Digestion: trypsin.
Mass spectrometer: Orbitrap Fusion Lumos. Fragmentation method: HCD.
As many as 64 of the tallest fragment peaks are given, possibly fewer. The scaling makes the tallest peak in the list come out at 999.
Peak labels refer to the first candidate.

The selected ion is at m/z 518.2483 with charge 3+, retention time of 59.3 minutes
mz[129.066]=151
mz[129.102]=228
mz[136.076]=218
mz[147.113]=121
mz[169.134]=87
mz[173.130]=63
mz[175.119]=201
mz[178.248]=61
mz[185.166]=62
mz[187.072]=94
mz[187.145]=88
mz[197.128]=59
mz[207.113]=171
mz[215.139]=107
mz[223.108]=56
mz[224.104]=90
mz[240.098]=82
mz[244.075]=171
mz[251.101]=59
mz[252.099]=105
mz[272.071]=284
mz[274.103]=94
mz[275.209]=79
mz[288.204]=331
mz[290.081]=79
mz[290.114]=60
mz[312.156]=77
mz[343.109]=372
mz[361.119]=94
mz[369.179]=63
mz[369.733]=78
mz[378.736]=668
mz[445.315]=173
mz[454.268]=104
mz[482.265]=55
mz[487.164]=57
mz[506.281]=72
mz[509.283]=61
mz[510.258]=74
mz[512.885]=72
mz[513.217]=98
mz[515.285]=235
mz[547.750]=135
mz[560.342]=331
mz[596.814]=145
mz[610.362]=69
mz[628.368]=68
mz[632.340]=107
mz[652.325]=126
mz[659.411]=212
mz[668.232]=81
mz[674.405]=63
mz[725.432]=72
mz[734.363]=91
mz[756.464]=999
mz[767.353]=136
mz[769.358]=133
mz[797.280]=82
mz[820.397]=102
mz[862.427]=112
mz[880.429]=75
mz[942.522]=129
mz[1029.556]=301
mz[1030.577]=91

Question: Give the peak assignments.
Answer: y7 (756.464) | y7 2+ (378.736) | b3-H2O (343.109) | y5 (560.342) | y10 (1029.556) | b2-H2O (272.071) | y10 2+ (515.285) | y1-H2O (129.102) | immonium Y (136.076) | y6 (659.411) | y4 (445.315) | y11 2+ (596.814) | y9 (942.522) | y1 (147.113) | y12 2+ (632.340) | b3 (361.119) | internal GE (187.072) | internal SGE (274.103) | internal PV-CO (169.134) | b7 (797.280) | b6 (668.232) | b2 (290.081) | y2 (275.209) | y7-H2O 2+ (369.733) | internal PVD (312.156) | y10-H2O 2+ (506.281) | internal PVDGLK (610.362) | internal PVDG (369.179) | internal PV (197.128) | internal YS (251.101) | internal YS-CO (223.108) | internal PVDGL (482.265)

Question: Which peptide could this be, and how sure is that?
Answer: EC(+57.02)AYSGEPVDGLKK
Certainty: 0.99

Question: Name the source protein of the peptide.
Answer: Protein sleepless (C15H9.9, Q18032), residues 80 to 93.

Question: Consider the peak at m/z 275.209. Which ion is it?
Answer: The m/z 275.209 peak is y2, meaning the last 2 residues (KK), charge 1+.